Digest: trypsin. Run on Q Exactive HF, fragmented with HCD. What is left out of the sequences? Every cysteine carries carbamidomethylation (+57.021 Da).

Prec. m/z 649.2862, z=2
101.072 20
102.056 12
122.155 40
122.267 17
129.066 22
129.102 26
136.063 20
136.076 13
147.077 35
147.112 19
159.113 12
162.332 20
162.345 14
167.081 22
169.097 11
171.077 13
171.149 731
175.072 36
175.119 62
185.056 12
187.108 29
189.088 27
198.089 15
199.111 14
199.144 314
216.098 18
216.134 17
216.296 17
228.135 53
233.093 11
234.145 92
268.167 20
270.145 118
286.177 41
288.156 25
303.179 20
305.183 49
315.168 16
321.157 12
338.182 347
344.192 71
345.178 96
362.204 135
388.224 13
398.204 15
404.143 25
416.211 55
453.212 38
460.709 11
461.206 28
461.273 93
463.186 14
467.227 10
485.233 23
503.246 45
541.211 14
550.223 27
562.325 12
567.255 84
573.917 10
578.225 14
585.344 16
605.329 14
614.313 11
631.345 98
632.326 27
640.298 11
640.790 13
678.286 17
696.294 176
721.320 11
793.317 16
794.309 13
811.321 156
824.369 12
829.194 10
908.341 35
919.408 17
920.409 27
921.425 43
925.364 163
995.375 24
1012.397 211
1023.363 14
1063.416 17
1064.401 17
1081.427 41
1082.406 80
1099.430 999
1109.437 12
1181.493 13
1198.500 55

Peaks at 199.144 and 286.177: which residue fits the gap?
Measured gap 87.033 versus residue mass 87.032: a match to serine (S).

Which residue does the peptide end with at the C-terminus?
It is arginine (R).

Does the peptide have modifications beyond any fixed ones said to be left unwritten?
No, there is none to report.

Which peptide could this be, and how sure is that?
VVSSNDENDYR - secure, 99%

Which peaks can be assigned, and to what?
175.12 y1
338.18 y2
453.21 y3
567.26 y4
696.29 y5
811.32 y6
925.36 y7
463.19 y7++
1012.40 y8
1099.43 y9
550.22 y9++
1198.50 y10
199.14 b2
286.18 b3
321.16 y2-NH3
678.29 y5-H2O
793.32 y6-H2O
908.34 y7-NH3
995.38 y8-NH3
1081.43 y9-H2O
1082.41 y9-NH3
541.21 y9-H2O++
268.17 b3-H2O
171.15 a2
147.08 internal SS-CO
159.11 internal VS-CO
169.10 internal VS-H2O
175.07 internal SS
187.11 internal VS
404.14 internal SSND
102.06 imm. E
136.08 imm. Y